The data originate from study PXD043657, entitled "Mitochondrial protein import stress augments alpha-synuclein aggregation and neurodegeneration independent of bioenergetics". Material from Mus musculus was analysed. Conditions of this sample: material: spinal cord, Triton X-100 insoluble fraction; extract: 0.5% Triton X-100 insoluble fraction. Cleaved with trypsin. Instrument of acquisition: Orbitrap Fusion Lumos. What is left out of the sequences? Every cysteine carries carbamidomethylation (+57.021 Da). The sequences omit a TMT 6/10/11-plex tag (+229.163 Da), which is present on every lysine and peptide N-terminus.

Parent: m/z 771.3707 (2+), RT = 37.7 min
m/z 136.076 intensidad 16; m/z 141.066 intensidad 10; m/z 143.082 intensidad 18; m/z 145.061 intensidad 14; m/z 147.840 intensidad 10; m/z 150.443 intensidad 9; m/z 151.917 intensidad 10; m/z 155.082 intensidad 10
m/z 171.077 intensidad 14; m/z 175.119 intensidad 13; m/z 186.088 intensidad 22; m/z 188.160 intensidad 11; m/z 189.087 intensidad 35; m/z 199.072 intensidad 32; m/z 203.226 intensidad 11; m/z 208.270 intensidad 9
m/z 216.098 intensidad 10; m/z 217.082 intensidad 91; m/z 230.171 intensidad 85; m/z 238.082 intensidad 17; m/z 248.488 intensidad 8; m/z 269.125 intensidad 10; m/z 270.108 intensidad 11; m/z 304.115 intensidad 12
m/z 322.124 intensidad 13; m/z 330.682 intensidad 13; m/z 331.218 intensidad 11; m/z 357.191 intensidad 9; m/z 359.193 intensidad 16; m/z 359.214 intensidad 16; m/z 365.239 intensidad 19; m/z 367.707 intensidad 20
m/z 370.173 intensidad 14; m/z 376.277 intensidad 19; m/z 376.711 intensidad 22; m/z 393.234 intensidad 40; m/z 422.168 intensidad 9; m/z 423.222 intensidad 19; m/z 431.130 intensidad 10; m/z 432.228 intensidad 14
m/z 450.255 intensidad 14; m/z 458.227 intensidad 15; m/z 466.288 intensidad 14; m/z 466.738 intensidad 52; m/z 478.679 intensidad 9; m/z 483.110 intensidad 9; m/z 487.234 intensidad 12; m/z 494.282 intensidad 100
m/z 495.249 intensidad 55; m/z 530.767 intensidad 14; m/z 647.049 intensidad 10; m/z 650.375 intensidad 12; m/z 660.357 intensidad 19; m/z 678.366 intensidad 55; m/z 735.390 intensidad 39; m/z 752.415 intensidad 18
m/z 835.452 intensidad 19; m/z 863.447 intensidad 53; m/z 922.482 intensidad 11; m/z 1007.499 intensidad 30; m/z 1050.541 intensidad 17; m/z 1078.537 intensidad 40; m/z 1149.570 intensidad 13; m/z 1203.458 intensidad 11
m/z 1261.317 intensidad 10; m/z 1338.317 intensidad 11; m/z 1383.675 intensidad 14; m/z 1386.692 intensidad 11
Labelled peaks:
  136.076 Imm-Y
  216.098 internal SGA
  217.082 y2-H2O
  230.171 tag ion
  304.115 y3-H2O
  322.124 y3
  365.239 a1
  370.173 internal PSGQ
  393.234 b1
  466.288 a2
  494.282 b2
  650.375 a4
  660.357 b4-H2O
  678.366 b4
  735.390 b5
  835.452 a6
  863.447 b6
  1007.499 b8
  1050.541 a9
  1078.537 b9
  1149.570 b10
What it could be:
#1 YTPSGQSGAAASES, probability 0.99
Formula: C61[13C]4H101N16[15N]O26; Calculated monoisotopic mass: 1540.7208 Da; Error: +3.9 ppm; Cleavages seen: 9 of 13; Taxon: Mus musculus; Precursor neutral mass: 1540.727 Da